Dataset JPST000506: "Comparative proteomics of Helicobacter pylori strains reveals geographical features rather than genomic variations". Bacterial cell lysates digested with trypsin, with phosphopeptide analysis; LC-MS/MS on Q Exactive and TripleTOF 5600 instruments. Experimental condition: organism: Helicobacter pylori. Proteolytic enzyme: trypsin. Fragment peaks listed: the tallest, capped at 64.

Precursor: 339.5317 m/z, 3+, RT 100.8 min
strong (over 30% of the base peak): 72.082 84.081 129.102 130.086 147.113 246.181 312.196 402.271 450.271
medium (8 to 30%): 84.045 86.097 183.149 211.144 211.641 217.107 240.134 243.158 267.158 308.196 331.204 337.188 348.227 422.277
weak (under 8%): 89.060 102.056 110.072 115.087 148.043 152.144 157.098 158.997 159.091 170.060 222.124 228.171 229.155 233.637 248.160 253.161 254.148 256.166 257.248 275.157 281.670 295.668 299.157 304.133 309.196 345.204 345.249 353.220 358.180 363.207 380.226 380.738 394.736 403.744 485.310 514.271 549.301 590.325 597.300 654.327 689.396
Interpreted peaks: 450.27 [b4-H2O]; 129.10 [y1-H2O]; 402.27 [y4]; 246.18 [y2]; 147.11 [y1]; 84.08 [imm(K-NH3)]; 72.08 [imm(V)]; 130.09 [y1-NH3]; 240.13 [b2-H2O]; 86.10 [imm(L/I)]; 348.23 [y7-CH4SO²⁺]; 337.19 [b3-H2O]; 84.05 [imm(E-H2O)]; 243.16 [y5-CH4SO²⁺]; 183.15 [internal-PL-CO]; 211.14 [internal-PL]; 485.31 [y5-CH4SO]; 549.30 [y5]; 299.16 [b5-H2O²⁺]; 157.10 [internal-GV]; 228.17 [y2-H2O]; 345.25 [y3]; 358.18 [internal-PLM[Oxidation]]; 102.06 [a1]; 380.23 [y7²⁺]; 654.33 [b6-H2O]; 304.13 [internal-M[Oxidation]GV]; 275.16 [y5²⁺]; 256.17 [internal-GVV]; 229.16 [y2-NH3]; 514.27 [internal-PLM[Oxidation]GV]
ID: EKPLM[Oxidation]GVVK - confident, 99%
PTMs: oxidation on M5; Molecular formula: C45H81N11O13S; Calculated mass: 1015.5736 Da; Cleavages seen: 6 of 8; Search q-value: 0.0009; Precursor neutral mass: 1015.573 Da; Residues whose order the peaks leave open: E1-K2, P3-L4